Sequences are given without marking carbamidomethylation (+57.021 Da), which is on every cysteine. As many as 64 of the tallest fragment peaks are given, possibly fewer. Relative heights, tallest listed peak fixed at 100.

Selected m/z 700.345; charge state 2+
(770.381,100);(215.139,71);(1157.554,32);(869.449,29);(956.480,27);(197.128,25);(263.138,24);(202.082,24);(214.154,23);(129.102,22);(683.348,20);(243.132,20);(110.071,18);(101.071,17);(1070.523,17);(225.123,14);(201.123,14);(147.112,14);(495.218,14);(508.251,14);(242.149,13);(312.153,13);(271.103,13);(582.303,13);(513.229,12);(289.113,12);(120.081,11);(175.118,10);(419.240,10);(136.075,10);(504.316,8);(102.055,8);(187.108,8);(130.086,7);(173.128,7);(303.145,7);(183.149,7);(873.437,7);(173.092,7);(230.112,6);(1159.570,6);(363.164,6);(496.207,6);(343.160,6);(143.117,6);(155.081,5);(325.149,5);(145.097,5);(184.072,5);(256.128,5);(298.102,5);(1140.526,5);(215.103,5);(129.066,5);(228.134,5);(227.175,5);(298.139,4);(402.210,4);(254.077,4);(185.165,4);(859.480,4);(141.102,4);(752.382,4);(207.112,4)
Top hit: ELSNSVSTYRPF
Probability correct: 99%
Mods: none | Elemental formula: C62H94N16O21 | Bond coverage: 9 of 11 | Taxon: Homo sapiens | Neutral mass: 1398.675 Da | Stretches of unproven order: E1-L2, P11-F12
Peak assignments:
(770.381,100) [y6];(215.139,71) [a2];(1157.554,32) [y10];(869.449,29) [y7];(956.480,27) [y8];(197.128,25) [?];(263.138,24) [y2];(202.082,24) [int(SN)];(214.154,23) [?];(129.102,22) [?];(683.348,20) [y5];(243.132,20) [b2];(110.071,18) [?];(101.071,17) [?];(1070.523,17) [y9];(225.123,14) [b2-18];(201.123,14) [int(LS)];(147.112,14) [?];(495.218,14) [?];(508.251,14) [int(STYR)];(242.149,13) [?];(312.153,13) [b3-18];(271.103,13) [int(SNS-18)];(582.303,13) [y4];(513.229,12) [b5-18];(289.113,12) [int(SNS)];(120.081,11) [imm(F)];(175.118,10) [?];(419.240,10) [y3];(136.075,10) [imm(Y)];(504.316,8) [?];(102.055,8) [a1];(187.108,8) [int(SV)];(130.086,7) [?];(173.128,7) [int(LS-28)];(303.145,7) [?];(183.149,7) [?];(873.437,7) [?];(173.092,7) [?];(230.112,6) [?];(1159.570,6) [?];(363.164,6) [?];(496.207,6) [?];(343.160,6) [?];(143.117,6) [?];(155.081,5) [?];(325.149,5) [?];(145.097,5) [?];(184.072,5) [int(SN-18)];(256.128,5) [?];(298.102,5) [?];(1140.526,5) [y10-17];(215.103,5) [?];(129.066,5) [?];(228.134,5) [?];(227.175,5) [?];(298.139,4) [?];(402.210,4) [y3-17];(254.077,4) [?];(185.165,4) [?];(859.480,4) [?];(141.102,4) [?];(752.382,4) [?];(207.112,4) [?]

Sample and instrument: The analysed material came from Homo sapiens. Method used for fragmentation: HCD.